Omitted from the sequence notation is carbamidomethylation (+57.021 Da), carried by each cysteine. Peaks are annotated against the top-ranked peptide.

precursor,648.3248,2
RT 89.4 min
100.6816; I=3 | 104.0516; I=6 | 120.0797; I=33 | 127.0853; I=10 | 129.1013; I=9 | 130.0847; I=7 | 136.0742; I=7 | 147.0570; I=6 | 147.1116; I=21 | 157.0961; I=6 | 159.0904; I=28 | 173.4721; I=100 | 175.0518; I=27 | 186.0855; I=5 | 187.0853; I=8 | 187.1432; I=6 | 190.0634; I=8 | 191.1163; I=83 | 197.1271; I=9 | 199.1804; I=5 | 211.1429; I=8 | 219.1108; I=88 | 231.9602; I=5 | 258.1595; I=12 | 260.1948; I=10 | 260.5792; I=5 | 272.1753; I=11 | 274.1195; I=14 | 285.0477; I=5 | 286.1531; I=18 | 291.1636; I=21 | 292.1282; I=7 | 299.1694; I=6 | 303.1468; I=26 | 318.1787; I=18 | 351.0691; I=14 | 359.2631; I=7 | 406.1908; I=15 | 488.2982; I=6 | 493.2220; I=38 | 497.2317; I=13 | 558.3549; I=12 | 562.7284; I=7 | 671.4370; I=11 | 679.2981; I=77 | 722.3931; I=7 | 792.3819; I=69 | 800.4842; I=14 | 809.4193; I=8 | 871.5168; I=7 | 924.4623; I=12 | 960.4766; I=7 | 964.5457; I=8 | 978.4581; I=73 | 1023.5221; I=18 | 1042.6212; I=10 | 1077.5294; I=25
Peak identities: {"219.1108": "b2", "191.1163": "a2", "679.2981": "y6", "978.4581": "y8", "792.3819": "y7", "493.2220": "y5", "120.0797": "imm F", "159.0904": "imm W", "1077.5294": "y9", "291.1636": "y3", "147.1116": "y1", "318.1787": "b3", "286.1531": "int. VW", "406.1908": "y4", "258.1595": "int. VW-CO", "129.1013": "y1-H2O", "130.0847": "y1-NH3"}
ID: AFVWLWSDGSK
Assignment confidence: 99%
Formula: C63H86N14O16
Intensity explained: 58%
Species: Labeo rohita
Precursor neutral mass: 1294.635 Da
Order not fixed by the main ion series: A1-F2, G9-S10

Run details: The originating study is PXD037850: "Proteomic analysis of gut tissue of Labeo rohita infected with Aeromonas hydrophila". The sample was taken from Labeo rohita. Sample details: material: intestine tissue; treatment: vehicle (PBS injection); time: 48 hours post infection. Digestion of the proteins employed trypsin. Spectra were acquired by HCD fragmentation; the instrument was Orbitrap Fusion.